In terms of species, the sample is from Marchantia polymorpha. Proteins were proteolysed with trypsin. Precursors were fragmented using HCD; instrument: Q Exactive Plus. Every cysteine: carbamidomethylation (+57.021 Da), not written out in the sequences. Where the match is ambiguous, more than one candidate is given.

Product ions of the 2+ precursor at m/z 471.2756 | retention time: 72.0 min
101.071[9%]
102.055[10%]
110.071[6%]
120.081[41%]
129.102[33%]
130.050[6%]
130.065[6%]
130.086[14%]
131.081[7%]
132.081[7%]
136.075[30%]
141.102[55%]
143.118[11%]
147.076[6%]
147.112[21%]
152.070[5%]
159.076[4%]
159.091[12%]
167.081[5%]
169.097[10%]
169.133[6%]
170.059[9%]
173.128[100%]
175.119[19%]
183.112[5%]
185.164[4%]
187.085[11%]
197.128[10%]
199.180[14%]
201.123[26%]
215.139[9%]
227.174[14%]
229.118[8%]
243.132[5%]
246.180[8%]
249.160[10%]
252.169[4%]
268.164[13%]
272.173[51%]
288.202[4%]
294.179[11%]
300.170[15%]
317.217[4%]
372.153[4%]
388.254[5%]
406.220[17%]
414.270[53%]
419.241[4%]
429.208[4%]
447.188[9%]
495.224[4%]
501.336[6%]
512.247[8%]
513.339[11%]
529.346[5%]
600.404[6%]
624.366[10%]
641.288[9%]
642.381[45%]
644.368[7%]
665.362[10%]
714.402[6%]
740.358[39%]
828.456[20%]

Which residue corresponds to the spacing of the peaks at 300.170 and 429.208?
Measured gap 129.038 versus residue mass 129.043: a match to glutamate (E).

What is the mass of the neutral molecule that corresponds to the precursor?
940.537 Da, obtained as 2 × (m/z − 1.00728).

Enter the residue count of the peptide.
Peptide length = 8 residues.

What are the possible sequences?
{"LWEVPAVK": "99%"}

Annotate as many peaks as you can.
{"147.11": "y1", "246.18": "y2", "317.22": "y3", "414.27": "y4", "513.34": "y5", "642.38": "y6", "828.46": "y7", "300.17": "b2", "429.21": "b3", "129.10": "y1-H2O", "130.09": "y1-NH3", "624.37": "y6-H2O", "406.22": "y7-NH3++", "272.17": "a2", "268.16": "int(VPA)", "512.25": "int(WEVP)", "102.06": "immonium E", "159.09": "immonium W"}

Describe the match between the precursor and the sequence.
m/z calculated: 471.2764. Resulting error: -1.7 ppm.

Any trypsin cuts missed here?
There are none.

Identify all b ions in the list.
b2 and b3.

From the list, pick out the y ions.
y1, y2, y3, y4, y5, y6 and y7.